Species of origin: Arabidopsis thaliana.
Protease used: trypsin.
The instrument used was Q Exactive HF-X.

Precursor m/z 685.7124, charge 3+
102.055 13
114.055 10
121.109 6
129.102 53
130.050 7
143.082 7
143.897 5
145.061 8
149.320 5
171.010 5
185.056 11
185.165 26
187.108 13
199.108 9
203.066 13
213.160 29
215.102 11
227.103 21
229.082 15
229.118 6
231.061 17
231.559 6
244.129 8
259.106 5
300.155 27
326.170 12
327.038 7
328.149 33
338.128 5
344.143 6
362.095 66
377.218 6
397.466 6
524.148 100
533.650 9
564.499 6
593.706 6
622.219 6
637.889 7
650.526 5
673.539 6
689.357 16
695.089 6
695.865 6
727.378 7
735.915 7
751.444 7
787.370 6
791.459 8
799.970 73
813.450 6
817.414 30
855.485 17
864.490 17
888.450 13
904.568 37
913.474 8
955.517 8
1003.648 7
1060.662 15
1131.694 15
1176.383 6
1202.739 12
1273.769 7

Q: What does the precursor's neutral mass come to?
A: Neutral mass: 2054.115 Da; formula: (m/z − 1.00728) × 3.

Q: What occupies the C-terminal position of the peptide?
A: Lysine, i.e. K.

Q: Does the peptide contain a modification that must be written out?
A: Yep: acetylation on the N-terminus.

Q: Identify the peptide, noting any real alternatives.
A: (ac)-ADVEPEVAAAGVPKKRTFK
P(correct): 0.99

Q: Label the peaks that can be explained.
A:
- 904.568: y7
- 1003.648: y8
- 1060.662: y9
- 1131.694: y10
- 1202.739: y11
- 1273.769: y12
- 751.444: y14++
- 799.970: y15++
- 864.490: y16++
- 114.055: b1
- 229.082: b2
- 328.149: b3
- 129.102: y1-H2O
- 377.218: y3-H2O
- 791.459: y15-NH3++
- 855.485: y16-H2O++
- 300.155: a3
- 326.170: int. VEP
- 344.143: int. DVE
- 102.055: immonium E

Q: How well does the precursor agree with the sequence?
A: The expected m/z is 685.7126, making the error -0.3 ppm.